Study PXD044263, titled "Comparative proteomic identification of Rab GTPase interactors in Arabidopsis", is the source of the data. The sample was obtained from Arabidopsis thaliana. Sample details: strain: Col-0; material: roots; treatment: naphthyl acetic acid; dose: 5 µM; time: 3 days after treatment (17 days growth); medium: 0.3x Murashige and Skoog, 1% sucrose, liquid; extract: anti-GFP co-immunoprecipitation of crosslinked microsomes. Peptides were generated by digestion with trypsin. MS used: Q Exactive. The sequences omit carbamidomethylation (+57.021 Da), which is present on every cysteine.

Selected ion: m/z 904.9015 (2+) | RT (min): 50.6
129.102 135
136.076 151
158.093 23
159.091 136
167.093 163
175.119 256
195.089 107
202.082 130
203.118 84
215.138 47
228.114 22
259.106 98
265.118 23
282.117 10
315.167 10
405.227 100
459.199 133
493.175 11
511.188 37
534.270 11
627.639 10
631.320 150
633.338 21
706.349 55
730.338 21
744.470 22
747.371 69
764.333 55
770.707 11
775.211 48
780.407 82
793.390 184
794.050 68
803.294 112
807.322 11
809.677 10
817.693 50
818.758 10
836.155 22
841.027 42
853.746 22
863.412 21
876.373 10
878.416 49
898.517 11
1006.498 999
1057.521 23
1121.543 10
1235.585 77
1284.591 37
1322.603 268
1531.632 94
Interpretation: YEGHSNDPEFVEMVR - 0.99
Theoretical neutral mass: 1807.7835 Da
Mass error: +2.7 ppm
Bond coverage: 8 of 14
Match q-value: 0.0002
Observed mass: 1807.788 Da
Order taken from the database: Y1-G3, S5-D7, P8-E9, M13-V14
Peak assignments:
129.102 135 ?
136.076 151 Y immonium
158.093 23 y1-NH3
159.091 136 ?
167.093 163 int(GH-CO)
175.119 256 y1
195.089 107 int(GH)
202.082 130 int(SN)
203.118 84 ?
215.138 47 ?
228.114 22 ?
259.106 98 ?
265.118 23 a2
282.117 10 int(GHS)
315.167 10 ?
405.227 100 y3
459.199 133 ?
493.175 11 ?
511.188 37 ?
534.270 11 y4
627.639 10 ?
631.320 150 ?
633.338 21 y5
706.349 55 ?
730.338 21 y12 2+
744.470 22 ?
747.371 69 ?
764.333 55 ?
770.707 11 ?
775.211 48 ?
780.407 82 y6
793.390 184 ?
794.050 68 ?
803.294 112 b7
807.322 11 ?
809.677 10 ?
817.693 50 ?
818.758 10 ?
836.155 22 ?
841.027 42 ?
853.746 22 ?
863.412 21 ?
876.373 10 ?
878.416 49 ?
898.517 11 ?
1006.498 999 y8
1057.521 23 ?
1121.543 10 ?
1235.585 77 ?
1284.591 37 ?
1322.603 268 y11
1531.632 94 ?